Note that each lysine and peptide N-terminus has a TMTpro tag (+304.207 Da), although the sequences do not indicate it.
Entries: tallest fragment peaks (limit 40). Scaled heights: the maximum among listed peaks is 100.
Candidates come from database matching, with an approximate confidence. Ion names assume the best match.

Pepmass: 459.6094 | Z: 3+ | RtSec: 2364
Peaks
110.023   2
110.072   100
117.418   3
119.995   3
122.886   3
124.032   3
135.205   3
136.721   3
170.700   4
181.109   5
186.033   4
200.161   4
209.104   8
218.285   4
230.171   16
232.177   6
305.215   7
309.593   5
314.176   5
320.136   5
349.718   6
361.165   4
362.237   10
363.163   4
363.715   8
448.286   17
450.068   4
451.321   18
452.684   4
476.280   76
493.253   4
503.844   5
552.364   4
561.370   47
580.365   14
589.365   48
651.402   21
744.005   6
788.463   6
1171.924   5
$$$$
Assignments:
  110.072 imm. H
  476.280 b2
  589.365 b3
  561.370 a3
  651.402 y3
  451.321 y1
  448.286 a2
  580.365 y2
  362.237 b1
  363.715 b4²⁺
  209.104 internal HA
  305.215 whole tag
  788.463 y4
  181.109 internal HA-CO
Peptide: GNIHAEK, 99%
Modifications: only the fixed ones
Calculated mass: 1375.8069 Da
Share of listed intensity explained: 76%
Bond coverage: 6 of 6
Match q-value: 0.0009
Protein match: Spectrin beta chain (Sptbn2, Q68FG2)
Species: Mus musculus
Measured neutral mass: 1375.806 Da
Residues the ladder does not order: none

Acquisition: The biological source of the sample is Mus musculus. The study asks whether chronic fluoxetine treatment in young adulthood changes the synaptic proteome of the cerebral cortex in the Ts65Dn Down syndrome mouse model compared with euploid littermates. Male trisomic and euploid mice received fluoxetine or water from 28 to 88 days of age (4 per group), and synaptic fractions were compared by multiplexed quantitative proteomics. The protein sample was treated with trypsin for digestion. The mass spectrometer was Orbitrap Fusion.